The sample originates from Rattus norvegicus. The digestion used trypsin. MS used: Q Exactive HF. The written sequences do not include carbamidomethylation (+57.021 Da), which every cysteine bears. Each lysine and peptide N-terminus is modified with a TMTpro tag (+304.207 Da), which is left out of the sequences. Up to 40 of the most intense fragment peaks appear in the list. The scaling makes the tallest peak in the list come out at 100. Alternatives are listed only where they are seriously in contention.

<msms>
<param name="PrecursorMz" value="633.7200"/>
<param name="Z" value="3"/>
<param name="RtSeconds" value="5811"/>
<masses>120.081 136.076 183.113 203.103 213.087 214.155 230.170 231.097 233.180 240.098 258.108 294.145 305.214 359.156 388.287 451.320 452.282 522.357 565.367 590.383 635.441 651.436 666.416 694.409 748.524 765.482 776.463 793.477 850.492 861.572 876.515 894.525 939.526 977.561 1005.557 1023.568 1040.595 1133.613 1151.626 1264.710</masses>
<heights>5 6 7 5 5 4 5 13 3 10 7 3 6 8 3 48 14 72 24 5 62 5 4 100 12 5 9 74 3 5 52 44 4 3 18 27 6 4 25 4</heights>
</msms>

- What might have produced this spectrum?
  FLEVTEQILAK
Posterior probability: 99%

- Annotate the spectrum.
  120.081 immonium F, 203.103 int. TE-28, 213.087 int. TE-18, 231.097 int. TE, 240.098 int. EQ-18, 258.108 int. EQ, 305.214 intact tag, 359.156 int. TEQ, 451.320 y1, 452.282 b1, 522.357 y2, 565.367 b2, 635.441 y3, 666.416 a3, 694.409 b3, 748.524 y4, 765.482 a4, 793.477 b4, 876.515 b5-18, 894.525 b5, 1005.557 b6-18, 1023.568 b6, 1133.613 b7-18, 1151.626 b7, 1264.710 b8

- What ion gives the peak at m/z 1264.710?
  For m/z 1264.710, the assignment is b8: the first 8 residues (FLEVTEQI), charge 1+.